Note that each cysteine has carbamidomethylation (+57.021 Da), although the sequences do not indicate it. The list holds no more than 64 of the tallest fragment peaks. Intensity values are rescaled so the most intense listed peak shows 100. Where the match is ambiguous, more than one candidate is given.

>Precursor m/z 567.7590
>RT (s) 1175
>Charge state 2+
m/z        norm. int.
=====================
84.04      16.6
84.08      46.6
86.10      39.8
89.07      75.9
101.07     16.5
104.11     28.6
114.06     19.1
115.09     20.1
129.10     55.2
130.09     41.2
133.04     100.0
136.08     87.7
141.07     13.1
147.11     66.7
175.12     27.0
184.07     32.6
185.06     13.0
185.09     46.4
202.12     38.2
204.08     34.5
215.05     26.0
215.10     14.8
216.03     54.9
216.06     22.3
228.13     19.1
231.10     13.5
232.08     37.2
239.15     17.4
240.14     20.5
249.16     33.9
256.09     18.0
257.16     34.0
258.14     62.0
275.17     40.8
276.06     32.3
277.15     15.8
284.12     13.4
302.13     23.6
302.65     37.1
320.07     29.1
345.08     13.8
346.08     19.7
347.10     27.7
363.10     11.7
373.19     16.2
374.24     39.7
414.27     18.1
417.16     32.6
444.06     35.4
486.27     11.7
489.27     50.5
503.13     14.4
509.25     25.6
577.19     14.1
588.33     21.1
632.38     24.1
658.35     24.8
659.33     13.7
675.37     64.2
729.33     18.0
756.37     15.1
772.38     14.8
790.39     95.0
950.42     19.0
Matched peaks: 147.11 y1 +K; 275.17 y2 +Q; 374.24 y3 +V; 489.27 y4 +D; 588.33 y5 +V; 675.37 y6 +S; 790.39 y7 +D; 950.42 y8 +C; 114.06 b1 +(+42.01)-A; 185.09 b2 +A; 129.10 y1-H2O; 130.09 y1-NH3; 257.16 y2-H2O; 258.14 y2-NH3; 772.38 y7-H2O; 284.12 internal DSV-H2O; 302.13 internal DSV; 345.08 internal CDS-H2O; 347.10 internal ACD; 363.10 internal CDS; 417.16 internal DSVD; 84.04 imm Q-NH3; 84.08 imm K-NH3; 101.07 imm Q; 133.04 imm C(cam)
Call: (+42.01)-AACDSVDVQK (secure)
Modifications: acetylation on the N-terminus
Elemental formula: C45H75N13O19S
Monoisotopic mass: 1133.5023 Da
Precursor error: +1.0 ppm
Intensity explained: 48%
Cleavages seen: 9 of 9
Protein match: Pyrroline-5-carboxylate reductase (EmuJ_000233100, A0A087W1J1)
Location: 2-11
Order not fixed by the main ion series: none

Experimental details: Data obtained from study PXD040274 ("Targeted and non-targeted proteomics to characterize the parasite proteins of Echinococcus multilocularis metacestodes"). The sample was taken from Echinococcus multilocularis. Protease for the digest: trypsin. Fragmentation | HCD.